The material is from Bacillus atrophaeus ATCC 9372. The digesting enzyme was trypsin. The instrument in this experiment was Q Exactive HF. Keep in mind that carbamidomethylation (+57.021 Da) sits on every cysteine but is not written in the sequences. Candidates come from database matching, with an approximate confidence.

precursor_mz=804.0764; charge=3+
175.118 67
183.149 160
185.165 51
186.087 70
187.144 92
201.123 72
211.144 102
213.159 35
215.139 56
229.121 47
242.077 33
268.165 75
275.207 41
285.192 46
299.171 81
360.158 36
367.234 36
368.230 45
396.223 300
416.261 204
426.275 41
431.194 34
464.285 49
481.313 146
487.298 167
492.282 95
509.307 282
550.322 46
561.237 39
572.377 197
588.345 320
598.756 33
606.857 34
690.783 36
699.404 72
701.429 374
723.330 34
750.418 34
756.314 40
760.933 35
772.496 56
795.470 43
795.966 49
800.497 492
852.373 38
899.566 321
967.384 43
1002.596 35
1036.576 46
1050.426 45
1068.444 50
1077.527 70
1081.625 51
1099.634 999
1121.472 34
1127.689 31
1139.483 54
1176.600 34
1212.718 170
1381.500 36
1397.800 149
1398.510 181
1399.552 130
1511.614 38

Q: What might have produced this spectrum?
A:
1. VTGTSNYEDTAGSDIVVITAGIAR, probability 99%

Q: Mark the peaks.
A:
175.118	y1
201.123	b2
416.261	y4
487.298	y5
588.345	y6
701.429	y7
723.330	b7
800.497	y8
852.373	b8
899.566	y9
1050.426	b10-18
1068.444	b10
1121.472	b11-18
1139.483	b11

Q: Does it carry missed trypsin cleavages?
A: No missed sites.

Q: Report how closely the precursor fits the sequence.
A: The deviation from the calculated m/z of 804.0747 is +2.1 ppm.

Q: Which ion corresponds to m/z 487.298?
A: Peak at m/z 487.298, assigned y5: the last 5 residues (AGIAR), charge 1+.